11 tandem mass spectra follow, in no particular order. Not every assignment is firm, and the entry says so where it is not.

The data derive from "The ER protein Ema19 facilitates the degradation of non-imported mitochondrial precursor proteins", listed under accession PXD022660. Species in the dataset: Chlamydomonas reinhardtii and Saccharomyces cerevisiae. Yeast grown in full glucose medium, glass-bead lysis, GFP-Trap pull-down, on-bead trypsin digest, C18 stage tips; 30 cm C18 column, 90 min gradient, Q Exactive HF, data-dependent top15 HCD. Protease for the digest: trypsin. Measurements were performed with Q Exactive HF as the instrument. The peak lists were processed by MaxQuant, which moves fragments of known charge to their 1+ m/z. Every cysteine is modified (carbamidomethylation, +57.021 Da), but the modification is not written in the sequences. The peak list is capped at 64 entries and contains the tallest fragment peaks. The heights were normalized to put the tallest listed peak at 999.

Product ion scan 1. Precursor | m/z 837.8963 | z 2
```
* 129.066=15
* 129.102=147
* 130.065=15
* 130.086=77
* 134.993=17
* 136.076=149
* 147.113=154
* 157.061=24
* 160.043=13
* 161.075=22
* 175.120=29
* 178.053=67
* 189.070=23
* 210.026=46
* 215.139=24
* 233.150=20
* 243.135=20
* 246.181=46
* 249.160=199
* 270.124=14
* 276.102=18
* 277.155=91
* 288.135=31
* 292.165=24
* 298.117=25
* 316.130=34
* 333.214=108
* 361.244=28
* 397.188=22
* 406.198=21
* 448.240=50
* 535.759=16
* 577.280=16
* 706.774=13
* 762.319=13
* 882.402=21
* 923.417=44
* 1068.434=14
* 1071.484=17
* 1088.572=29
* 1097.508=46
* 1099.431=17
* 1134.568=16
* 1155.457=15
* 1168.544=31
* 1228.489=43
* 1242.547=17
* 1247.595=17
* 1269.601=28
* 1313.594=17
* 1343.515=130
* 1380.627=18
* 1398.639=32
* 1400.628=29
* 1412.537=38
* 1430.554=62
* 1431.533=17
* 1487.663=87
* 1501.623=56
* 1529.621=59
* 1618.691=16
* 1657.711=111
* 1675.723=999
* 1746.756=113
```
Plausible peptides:
1. YLETASQDNEYKTL - 90%
Assignments:
  233.150 y2
  361.244 y3
  1097.508 y9
  1168.544 y10
  1269.601 y11
  1398.639 y12
  277.155 b2
  406.198 b3
  215.139 y2-H2O
  1380.627 y12-H2O
  249.160 a2
  136.076 imm. Y

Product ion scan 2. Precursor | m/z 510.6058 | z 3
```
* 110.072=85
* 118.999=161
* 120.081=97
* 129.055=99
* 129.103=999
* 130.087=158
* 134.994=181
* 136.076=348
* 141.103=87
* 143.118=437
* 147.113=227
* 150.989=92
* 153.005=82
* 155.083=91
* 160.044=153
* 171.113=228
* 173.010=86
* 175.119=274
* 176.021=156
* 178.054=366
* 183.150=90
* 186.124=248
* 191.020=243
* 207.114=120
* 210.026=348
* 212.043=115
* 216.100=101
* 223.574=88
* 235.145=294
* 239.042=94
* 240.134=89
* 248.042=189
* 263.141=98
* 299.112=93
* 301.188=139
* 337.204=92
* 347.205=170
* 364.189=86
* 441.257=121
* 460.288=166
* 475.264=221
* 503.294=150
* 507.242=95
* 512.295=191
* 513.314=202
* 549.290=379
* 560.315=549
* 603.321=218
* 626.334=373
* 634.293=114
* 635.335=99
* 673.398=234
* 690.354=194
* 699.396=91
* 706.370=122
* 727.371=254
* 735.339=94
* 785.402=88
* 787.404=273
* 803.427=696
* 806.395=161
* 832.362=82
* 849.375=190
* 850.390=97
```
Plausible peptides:
1. (carb)-RQLANTPAKDSTGK - 85%
Assignments:
  147.113 y1
  507.242 y5
  635.335 y6
  706.370 y7
  803.427 y8
  441.257 b3
  512.295 b4
  626.334 b5
  364.189 b6++
  129.103 y1-H2O
  130.087 y1-NH3
  186.124 y2-H2O
  785.402 y8-H2O

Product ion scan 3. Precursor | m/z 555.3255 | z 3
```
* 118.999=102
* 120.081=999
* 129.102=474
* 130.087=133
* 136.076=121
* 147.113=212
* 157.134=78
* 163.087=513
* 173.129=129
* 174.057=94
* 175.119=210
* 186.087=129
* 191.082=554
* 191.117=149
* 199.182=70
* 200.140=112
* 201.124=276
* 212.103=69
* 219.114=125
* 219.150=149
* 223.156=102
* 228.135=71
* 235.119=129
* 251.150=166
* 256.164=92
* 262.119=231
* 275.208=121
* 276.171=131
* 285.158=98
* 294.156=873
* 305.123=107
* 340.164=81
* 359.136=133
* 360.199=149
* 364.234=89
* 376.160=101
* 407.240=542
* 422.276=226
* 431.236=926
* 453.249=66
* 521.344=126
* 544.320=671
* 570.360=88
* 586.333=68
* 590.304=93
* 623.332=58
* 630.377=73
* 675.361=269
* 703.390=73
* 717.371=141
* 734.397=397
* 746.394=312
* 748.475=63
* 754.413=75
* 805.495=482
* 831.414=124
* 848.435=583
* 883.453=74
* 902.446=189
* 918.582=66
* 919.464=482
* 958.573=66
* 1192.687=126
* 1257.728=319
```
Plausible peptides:
1. (carb)-LHIPGGGALGNLVFKK - 85%
Assignments:
  147.113 y1
  275.208 y2
  422.276 y3
  521.344 y4
  748.475 y6
  805.495 y7
  918.582 y8
  1257.728 y13
  294.156 b2
  407.240 b3
  675.361 b7
  746.394 b8
  130.087 y1-NH3
  129.102 a1
  186.087 int(GGA)
  212.103 int(PGG)
  285.158 int(LGN)
  340.164 int(PGGGA)
  453.249 int(PGGGAL)
  120.081 imm. F

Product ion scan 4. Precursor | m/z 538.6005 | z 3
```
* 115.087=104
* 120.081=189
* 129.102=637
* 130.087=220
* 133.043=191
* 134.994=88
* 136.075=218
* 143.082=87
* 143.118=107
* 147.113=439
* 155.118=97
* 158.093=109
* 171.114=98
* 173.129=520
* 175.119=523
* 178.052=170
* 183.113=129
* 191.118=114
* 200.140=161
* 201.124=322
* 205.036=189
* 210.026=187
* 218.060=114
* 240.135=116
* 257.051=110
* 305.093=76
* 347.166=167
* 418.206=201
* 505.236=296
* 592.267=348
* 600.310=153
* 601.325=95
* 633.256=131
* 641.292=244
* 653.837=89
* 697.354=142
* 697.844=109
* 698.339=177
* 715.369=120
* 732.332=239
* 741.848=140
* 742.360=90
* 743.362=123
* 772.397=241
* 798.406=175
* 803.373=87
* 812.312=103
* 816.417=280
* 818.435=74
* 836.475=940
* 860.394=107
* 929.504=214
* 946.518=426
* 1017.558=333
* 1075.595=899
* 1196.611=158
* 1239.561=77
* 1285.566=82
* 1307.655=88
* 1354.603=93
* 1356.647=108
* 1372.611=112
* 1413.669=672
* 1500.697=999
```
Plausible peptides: unassigned

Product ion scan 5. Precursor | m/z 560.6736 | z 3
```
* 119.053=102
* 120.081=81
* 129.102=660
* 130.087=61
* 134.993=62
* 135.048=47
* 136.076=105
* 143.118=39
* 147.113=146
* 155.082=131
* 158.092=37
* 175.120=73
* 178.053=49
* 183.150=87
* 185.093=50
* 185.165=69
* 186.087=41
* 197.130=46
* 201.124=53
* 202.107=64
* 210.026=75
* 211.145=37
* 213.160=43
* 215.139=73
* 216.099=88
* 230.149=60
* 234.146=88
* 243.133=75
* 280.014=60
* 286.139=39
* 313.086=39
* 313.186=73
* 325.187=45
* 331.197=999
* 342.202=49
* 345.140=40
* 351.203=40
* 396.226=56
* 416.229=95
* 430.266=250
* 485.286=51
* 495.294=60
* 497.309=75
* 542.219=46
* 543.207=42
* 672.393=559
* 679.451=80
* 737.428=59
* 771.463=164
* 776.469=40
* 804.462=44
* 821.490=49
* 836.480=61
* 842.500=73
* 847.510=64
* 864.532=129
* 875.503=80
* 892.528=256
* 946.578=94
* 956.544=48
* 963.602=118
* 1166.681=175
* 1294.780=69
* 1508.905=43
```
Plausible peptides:
1. (carb)-KLTKPINAVIEVPSK - 85%
Assignments:
  147.113 y1
  234.146 y2
  331.197 y3
  430.266 y4
  672.393 y6
  771.463 y7
  842.500 y8
  956.544 y9
  1166.681 y11
  1294.780 y12
  1508.905 y14
  129.102 y1-H2O
  130.087 y1-NH3
  313.186 y3-H2O
  497.309 b4-NH3
  821.490 b7-NH3
  892.528 b8-NH3
  158.092 int(NA-CO)
  183.150 int(PI-CO)
  185.093 int(PS)
  185.165 int(VI-CO)
  186.087 int(NA)
  197.130 int(VP)
  211.145 int(PI)
  213.160 int(VI)
  215.139 int(LT)
  230.149 int(TK)
  243.133 int(IE)
  325.187 int(PIN)
  342.202 int(VIE)
  396.226 int(PINA)
  495.294 int(PINAV)

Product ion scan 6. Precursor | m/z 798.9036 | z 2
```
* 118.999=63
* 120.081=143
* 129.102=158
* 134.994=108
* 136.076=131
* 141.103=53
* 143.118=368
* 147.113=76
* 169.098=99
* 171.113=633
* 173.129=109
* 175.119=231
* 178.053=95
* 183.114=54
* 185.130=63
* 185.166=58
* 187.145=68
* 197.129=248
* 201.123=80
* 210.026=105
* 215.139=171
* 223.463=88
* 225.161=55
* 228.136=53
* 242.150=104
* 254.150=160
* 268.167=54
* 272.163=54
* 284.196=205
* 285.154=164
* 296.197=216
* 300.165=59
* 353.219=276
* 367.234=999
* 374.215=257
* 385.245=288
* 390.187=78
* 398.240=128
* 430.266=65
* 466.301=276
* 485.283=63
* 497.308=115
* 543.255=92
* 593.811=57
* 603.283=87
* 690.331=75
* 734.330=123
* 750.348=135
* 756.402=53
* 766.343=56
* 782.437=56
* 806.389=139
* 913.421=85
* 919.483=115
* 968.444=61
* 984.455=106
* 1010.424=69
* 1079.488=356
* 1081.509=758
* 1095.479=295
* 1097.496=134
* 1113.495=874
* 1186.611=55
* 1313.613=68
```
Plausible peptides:
1. AVITVP(ox)AYFNDSQR - 40%
Assignments:
  175.119 y1
  766.343 y6
  1113.495 y9
  1313.613 y11
  171.113 b2
  284.196 b3
  385.245 b4
  1095.479 y9-H2O
  367.234 b4-H2O
  466.301 b5-H2O
  143.118 a2
  173.129 int(TV-CO)
  183.114 int(TV-H2O)
  187.145 int(IT-CO)
  197.129 int(IT-H2O)
  201.123 int(TV)
  215.139 int(IT)
  120.081 imm. F
  136.076 imm. Y

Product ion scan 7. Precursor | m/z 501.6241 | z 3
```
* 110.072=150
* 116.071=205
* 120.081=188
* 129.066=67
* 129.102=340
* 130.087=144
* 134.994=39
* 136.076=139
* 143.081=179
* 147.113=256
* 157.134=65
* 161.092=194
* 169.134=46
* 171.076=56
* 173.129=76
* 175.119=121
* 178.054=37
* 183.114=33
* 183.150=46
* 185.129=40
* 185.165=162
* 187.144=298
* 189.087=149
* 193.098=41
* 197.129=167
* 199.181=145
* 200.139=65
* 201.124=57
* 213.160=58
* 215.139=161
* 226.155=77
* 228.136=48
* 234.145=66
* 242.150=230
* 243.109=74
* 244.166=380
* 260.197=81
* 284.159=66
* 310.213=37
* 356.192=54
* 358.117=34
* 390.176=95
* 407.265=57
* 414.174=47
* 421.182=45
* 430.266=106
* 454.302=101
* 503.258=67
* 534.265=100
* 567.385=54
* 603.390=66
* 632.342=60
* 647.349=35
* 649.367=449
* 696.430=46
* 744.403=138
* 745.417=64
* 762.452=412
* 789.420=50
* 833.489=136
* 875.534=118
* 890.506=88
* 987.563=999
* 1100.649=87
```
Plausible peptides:
1. STLTLPGHELPLPK - 99%
Assignments:
  147.113 y1
  244.166 y2
  454.302 y4
  567.385 y5
  696.430 y6
  833.489 y7
  890.506 y8
  987.563 y9
  1100.649 y10
  189.087 b2
  129.102 y1-H2O
  130.087 y1-NH3
  226.155 y2-H2O
  171.076 b2-H2O
  284.159 b3-H2O
  789.420 b8-H2O
  161.092 a2
  187.144 int(TL-CO)
  197.129 int(TL-H2O)
  215.139 int(TL)
  421.182 int(PGHE)
  534.265 int(PGHEL)
  110.072 imm. H

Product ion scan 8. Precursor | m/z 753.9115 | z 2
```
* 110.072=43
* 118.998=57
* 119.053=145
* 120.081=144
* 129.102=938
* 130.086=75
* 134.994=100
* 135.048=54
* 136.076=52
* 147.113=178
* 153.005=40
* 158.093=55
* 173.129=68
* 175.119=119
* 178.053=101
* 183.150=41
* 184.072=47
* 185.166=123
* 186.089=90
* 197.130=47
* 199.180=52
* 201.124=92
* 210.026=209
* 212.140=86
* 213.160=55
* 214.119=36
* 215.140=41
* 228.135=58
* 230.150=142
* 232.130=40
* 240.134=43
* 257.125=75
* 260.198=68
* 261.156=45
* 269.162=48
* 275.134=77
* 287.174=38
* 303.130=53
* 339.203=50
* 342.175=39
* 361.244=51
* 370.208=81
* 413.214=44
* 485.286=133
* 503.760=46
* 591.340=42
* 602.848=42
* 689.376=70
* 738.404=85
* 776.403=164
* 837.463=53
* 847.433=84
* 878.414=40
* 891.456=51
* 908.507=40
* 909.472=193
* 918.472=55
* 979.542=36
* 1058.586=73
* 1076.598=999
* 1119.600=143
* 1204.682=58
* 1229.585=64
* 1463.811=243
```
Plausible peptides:
1. IIVHTDTEPLINAA - 85%
Assignments:
  275.134 y3
  909.472 b8
  503.760 b9++
  1119.600 b10
  257.125 y3-H2O
  370.208 y4-H2O
  891.456 b8-H2O
  199.180 a2
  110.072 imm. H

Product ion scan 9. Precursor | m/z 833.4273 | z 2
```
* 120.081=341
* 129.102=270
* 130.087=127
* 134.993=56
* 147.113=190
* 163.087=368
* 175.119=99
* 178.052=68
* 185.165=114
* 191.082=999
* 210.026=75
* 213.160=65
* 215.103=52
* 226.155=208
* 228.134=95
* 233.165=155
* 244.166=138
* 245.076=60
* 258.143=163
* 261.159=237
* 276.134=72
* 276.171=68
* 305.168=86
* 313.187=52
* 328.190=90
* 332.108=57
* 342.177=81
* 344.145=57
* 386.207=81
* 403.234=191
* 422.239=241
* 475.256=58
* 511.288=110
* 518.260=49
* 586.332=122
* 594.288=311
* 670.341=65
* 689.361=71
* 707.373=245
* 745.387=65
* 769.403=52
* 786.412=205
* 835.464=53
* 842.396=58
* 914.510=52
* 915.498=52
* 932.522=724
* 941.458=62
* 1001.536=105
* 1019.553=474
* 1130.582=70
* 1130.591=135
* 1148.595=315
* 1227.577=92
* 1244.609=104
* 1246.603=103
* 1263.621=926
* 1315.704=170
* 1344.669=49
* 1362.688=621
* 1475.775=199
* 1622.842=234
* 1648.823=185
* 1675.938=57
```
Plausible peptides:
1. (carb)-FLVDESPKIGDFQK - 90%
Assignments:
  147.113 y1
  422.239 y3
  594.288 y5
  707.373 y6
  835.464 y7
  932.522 y8
  1019.553 y9
  1148.595 y10
  1263.621 y11
  1362.688 y12
  1475.775 y13
  191.082 b1
  403.234 b3
  518.260 b4
  1244.609 b11
  129.102 y1-H2O
  130.087 y1-NH3
  258.143 y2-NH3
  689.361 y6-H2O
  914.510 y8-H2O
  915.498 y8-NH3
  1001.536 y9-H2O
  1130.582 y10-H2O
  1246.603 y11-NH3
  1344.669 y12-H2O
  163.087 a1
  276.171 a2
  185.165 int(LV-CO)
  213.160 int(LV)
  215.103 int(VD)
  226.155 int(PK)
  245.076 int(DE)
  276.134 int(FQ)
  313.187 int(SPK)
  328.190 int(LVD)
  332.108 int(DES)
  344.145 int(VDE)
  511.288 int(PKIGD)
  120.081 imm. F

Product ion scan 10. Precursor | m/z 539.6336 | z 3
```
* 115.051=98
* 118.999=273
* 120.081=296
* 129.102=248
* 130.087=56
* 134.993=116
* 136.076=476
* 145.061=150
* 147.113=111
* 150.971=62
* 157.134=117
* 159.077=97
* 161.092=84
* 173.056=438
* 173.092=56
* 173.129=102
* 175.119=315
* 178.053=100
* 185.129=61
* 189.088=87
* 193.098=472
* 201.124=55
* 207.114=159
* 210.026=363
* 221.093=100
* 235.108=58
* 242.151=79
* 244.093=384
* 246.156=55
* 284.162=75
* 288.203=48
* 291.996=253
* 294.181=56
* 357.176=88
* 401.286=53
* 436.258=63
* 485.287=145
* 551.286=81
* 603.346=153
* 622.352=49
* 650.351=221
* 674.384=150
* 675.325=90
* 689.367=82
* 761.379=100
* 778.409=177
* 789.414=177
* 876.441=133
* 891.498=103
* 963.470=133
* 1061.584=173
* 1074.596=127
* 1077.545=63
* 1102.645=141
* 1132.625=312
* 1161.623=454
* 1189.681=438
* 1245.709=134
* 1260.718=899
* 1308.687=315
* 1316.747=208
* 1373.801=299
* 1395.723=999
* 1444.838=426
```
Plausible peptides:
1. (carb)-EALASGQFRPLTRK - 40%
Assignments:
  147.113 y1
  1102.645 y9
  1189.681 y10
  1260.718 y11
  1373.801 y12
  1444.838 y13
  173.056 b1
  244.093 b2
  357.176 b3
  129.102 y1-H2O
  130.087 y1-NH3
  622.352 y11-NH3++
  145.061 a1
  120.081 imm. F

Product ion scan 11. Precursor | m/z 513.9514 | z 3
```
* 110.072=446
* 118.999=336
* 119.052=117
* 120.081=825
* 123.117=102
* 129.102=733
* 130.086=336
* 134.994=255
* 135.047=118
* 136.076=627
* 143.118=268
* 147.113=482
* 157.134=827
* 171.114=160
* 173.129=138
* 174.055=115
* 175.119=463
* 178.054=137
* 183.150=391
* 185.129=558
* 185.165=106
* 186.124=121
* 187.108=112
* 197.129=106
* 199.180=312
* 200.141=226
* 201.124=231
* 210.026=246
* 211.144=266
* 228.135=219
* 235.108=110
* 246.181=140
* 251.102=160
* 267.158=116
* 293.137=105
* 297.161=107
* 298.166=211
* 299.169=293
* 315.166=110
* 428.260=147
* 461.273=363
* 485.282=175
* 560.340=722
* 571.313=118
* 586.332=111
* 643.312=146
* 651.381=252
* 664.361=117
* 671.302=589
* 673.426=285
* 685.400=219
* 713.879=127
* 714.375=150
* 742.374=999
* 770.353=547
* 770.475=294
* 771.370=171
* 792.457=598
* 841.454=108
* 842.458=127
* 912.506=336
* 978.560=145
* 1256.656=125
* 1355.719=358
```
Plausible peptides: no confident match